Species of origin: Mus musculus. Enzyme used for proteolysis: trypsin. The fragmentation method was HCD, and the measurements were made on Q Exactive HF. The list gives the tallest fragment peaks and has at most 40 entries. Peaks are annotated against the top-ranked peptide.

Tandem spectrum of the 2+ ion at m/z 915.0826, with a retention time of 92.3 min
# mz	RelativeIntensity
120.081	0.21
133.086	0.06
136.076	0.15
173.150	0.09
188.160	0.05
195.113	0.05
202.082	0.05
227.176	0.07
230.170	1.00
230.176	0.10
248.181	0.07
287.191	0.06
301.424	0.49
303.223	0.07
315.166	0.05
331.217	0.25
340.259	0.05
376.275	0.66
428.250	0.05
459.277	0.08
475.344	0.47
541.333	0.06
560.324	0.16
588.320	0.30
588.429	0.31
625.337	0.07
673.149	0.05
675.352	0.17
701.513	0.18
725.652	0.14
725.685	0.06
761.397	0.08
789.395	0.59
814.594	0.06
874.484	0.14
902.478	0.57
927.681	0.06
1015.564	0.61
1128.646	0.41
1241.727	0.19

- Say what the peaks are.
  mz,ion
376.275,y1 +K[TMT6plex]
475.344,y2 +V
588.429,y3 +L
701.513,y4 +L
814.594,y5 +L
927.681,y6 +L
331.217,b1 +[TMT6plex]-T
459.277,b2 +Q
588.320,b3 +E
675.352,b4 +S
789.395,b5 +N
902.478,b6 +L
1015.564,b7 +L
1128.646,b8 +L
1241.727,b9 +L
303.223,a1
560.324,a3
761.397,a5
874.484,a6
202.082,internal SN
227.176,internal LL
315.166,internal SNL
340.259,internal LLL
428.250,internal SNLL
230.170,whole tag

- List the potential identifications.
    [TMT6plex]-TQESNLLLLLVK[TMT6plex] - 99%